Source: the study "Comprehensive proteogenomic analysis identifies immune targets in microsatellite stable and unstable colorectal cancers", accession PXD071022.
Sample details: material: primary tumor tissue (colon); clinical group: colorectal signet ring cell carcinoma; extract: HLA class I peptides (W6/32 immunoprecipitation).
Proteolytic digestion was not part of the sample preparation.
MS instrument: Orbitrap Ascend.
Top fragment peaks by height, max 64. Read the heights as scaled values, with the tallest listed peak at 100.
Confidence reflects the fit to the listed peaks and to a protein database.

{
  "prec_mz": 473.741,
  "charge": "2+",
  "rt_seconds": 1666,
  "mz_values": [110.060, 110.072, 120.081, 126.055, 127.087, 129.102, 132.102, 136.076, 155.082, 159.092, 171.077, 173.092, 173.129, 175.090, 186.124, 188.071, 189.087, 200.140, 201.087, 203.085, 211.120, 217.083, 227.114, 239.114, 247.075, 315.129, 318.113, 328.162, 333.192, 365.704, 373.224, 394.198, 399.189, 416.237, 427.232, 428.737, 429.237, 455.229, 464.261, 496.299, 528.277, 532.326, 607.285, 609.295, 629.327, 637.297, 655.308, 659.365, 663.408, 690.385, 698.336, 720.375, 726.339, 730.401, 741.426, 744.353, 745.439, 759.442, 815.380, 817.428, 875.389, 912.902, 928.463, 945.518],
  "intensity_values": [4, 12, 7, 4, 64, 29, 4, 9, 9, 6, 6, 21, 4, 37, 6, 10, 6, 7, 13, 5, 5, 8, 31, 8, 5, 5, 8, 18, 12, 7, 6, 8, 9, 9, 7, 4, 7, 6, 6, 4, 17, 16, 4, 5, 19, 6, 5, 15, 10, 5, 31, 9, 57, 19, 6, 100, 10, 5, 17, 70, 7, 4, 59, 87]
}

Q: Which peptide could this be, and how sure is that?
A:
1. ESAYRHAL (0.99)

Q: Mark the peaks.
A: imm. H 110.072 | y1 132.102 | imm. Y 136.076 | a2 189.087 | b2 217.083 | y6²⁺ 365.704 | b7-H2O²⁺ 399.189 | y4 496.299 | b5 607.285 | y5 659.365 | b6-H2O 726.339 | y6 730.401 | b7 815.380 | y7 817.428
Apparently also in the isolation window: AMDTTVTHA, charge 2, m/z 473.72; its peaks: b2 203.085 | y2 227.114 | b3 318.113 | y3 328.162 | y4 427.232 | y5 528.277 | y6 629.327 | y7 744.353 | y8 875.389